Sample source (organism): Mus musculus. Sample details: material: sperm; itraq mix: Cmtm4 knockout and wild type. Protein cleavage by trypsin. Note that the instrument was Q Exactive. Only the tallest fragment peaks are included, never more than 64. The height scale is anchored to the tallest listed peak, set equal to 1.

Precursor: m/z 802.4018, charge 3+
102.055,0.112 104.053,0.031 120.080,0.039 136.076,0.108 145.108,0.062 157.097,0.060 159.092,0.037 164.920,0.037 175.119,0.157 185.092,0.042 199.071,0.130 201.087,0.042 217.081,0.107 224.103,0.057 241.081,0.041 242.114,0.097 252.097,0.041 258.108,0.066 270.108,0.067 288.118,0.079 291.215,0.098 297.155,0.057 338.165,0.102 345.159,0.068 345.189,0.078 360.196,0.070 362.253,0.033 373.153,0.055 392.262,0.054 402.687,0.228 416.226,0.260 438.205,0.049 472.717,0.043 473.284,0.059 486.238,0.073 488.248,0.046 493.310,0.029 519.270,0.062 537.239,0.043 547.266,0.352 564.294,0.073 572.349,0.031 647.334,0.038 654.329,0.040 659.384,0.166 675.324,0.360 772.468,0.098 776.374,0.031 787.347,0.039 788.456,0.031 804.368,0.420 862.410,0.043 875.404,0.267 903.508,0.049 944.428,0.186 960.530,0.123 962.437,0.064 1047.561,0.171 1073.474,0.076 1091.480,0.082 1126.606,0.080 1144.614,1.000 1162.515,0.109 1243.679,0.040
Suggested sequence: (itraq4)-AEAMQEASEAVPSGMLSVLGQR
Certainty: 99%
Competing matches: n/a
Chemical formula: C97[13C]3H169N28[15N]O35S2 | Theoretical neutral mass: 2404.1848 Da | Matched intensity: 82% | Bonds covered: 19 of 21 | Protein: Malonyl-CoA-acyl carrier protein transacylase, mitochondrial (Mcat, Q8R3F5) | Residues: 177-198 | Protein's organism: Mus musculus | Measured neutral mass: 2404.184 Da
Matched peaks:
| m/z | ion |
|---|---|
| 1144.614 | y_11 |
| 804.368 | b_6 |
| 675.324 | b_5 |
| 547.266 | b_4 |
| 875.404 | b_7 |
| 416.226 | b_3 |
| 944.428 | b_8-H2O |
| 1047.561 | y_10 |
| 659.384 | y_6 |
| 175.119 | y_1 |
| 199.071 | internal-SE-H2O |
| 960.530 | y_9 |
| 102.055 | immonium E |
| 1162.515 | b_10 |
| 217.081 | internal-SE |
| 772.468 | y_7 |
| 242.114 | internal-PSG |
| 1091.480 | b_9 |
| 1126.606 | y_11-H2O |
| 288.118 | internal-EAS |
| 345.189 | b_2 |
| 1073.474 | b_9-H2O |
| 486.238 | internal-PSGML |
| 564.294 | y_11-NH3++ |
| 360.196 | y_3 |
| 270.108 | internal-EAS-H2O |
| 258.108 | internal-QE |
| 962.437 | b_8 |
| 145.108 | whole tag |
| 519.270 | a_4 |
| 157.097 | internal-PS-CO |
| 473.284 | y_4 |
| 224.103 | internal-PSG-H2O |
| 373.153 | internal-PSGM |
| 903.508 | y_8 |
| 201.087 | internal-EA |
| 185.092 | internal-PS |
| 1243.679 | y_12 |
| 787.347 | b_6-NH3 |
| 647.334 | a_5 |
| 104.053 | immonium M |
| 572.349 | y_5 |
| 776.374 | a_6 |